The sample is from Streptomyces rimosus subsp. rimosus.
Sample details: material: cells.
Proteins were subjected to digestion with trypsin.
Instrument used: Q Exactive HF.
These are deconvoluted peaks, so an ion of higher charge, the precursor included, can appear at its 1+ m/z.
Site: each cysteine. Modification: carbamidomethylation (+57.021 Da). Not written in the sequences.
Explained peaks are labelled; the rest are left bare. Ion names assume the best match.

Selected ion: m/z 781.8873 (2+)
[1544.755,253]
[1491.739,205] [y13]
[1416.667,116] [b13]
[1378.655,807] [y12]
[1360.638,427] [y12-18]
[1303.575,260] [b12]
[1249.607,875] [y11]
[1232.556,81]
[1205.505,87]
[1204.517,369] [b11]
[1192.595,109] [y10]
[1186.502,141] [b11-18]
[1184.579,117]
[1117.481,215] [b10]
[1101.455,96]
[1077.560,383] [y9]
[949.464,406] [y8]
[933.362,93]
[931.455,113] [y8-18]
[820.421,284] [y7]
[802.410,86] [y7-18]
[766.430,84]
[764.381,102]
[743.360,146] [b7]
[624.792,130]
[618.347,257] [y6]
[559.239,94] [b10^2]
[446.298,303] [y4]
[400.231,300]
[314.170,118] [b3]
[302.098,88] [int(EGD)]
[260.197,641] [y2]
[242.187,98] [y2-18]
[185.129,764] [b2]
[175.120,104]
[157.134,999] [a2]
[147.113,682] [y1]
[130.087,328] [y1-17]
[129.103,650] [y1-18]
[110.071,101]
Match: ALEGDKEW[Oxidation]GDSVLK (highly likely, 90%)
Modifications: oxidation on W8 | Molecular formula: C68H107N17O25 | Calculated mass: 1561.7624 Da | Share of listed intensity explained: 87% | Backbone bonds with an ion: 12 of 13 | Protein: Elongation factor Tu (tuf2, A0ABY3Z539) | Position in protein: 180-193 | Measured neutral mass: 1561.760 Da | Residues the ladder does not order: G9-D10